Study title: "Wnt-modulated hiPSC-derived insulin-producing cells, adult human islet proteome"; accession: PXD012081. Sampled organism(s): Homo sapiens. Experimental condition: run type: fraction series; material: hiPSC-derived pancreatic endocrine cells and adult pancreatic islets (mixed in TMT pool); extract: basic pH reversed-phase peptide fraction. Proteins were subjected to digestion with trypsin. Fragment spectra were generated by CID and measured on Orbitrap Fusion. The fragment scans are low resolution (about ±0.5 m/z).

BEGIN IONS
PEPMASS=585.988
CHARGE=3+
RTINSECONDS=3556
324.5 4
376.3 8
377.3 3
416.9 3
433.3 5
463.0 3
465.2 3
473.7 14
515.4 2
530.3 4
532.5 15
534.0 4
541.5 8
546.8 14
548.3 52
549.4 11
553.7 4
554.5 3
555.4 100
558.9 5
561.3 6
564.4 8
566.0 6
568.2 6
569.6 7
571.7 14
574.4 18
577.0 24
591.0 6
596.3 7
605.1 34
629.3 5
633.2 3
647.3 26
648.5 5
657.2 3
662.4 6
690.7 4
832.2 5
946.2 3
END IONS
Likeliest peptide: [Acetyl]-MNIM[Oxidation]DFNVK[TMT6plex]K[TMT6plex]
ID confidence: very low
Alternatives: [Acetyl]-M[Oxidation]NIMDFNVK[TMT6plex]K[TMT6plex] [very low]
Same sequence; the site is what is uncertain.
Matched peaks under the best match:
  548.3 b4
  605.1 y6++
  473.7 y4++
  549.4 b4 M+1
  376.3 y1
  530.3 b4-H2O
  377.3 y1 M+1